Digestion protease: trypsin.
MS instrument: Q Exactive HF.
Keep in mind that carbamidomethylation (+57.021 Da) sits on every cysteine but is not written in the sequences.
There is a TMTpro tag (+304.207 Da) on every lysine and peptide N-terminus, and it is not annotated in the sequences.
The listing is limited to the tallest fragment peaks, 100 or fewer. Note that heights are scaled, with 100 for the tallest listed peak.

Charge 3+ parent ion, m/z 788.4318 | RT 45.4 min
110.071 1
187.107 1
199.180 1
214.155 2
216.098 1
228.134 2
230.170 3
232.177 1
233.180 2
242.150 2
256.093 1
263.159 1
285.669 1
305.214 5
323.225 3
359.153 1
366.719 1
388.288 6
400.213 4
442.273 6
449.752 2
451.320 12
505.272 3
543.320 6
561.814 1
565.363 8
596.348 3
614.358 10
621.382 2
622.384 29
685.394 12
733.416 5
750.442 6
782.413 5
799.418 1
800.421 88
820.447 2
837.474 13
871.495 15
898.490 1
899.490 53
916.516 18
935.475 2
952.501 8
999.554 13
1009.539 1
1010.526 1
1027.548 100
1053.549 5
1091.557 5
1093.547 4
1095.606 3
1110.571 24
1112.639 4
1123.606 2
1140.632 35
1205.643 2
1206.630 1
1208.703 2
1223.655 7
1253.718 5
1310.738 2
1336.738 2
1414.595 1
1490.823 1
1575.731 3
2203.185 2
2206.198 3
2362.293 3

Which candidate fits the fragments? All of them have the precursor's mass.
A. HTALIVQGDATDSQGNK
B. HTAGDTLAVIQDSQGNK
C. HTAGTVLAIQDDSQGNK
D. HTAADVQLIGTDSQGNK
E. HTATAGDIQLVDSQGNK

D. b and y ions matched in the spectrum: 11 for A, 9 for B, 10 for C, 20 for D and 9 for E.

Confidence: 0.99
Assignments: imm(H) at 110.071 | QL-CO internal at 214.155 | SQ internal at 216.098 | VQ internal at 228.134 | QL internal at 242.150 | b2-H2O++ at 263.159 | whole tag at 305.214 | TAAD internal at 359.153 | b1 at 442.273 | y1 at 451.320 | b7-H2O++ at 505.272 | b2 at 543.320 | b8-H2O++ at 561.814 | y2 at 565.363 | b3-H2O at 596.348 | b3 at 614.358 | y3 at 622.384 | b4 at 685.394 | y4-NH3 at 733.416 | y4 at 750.442 | b5 at 800.421 | y5-NH3 at 820.447 | y5 at 837.474 | a6 at 871.495 | b6 at 899.490 | y6-NH3 at 935.475 | y6 at 952.501 | a7 at 999.554 | b7-H2O at 1009.539 | b7-NH3 at 1010.526 | b7 at 1027.548 | y7 at 1053.549 | y8-NH3 at 1093.547 | y8 at 1110.571 | a8 at 1112.639 | b8-NH3 at 1123.606 | b8 at 1140.632 | y9-H2O at 1205.643 | y9-NH3 at 1206.630 | y9 at 1223.655 | b9 at 1253.718 | b10 at 1310.738 | y10 at 1336.738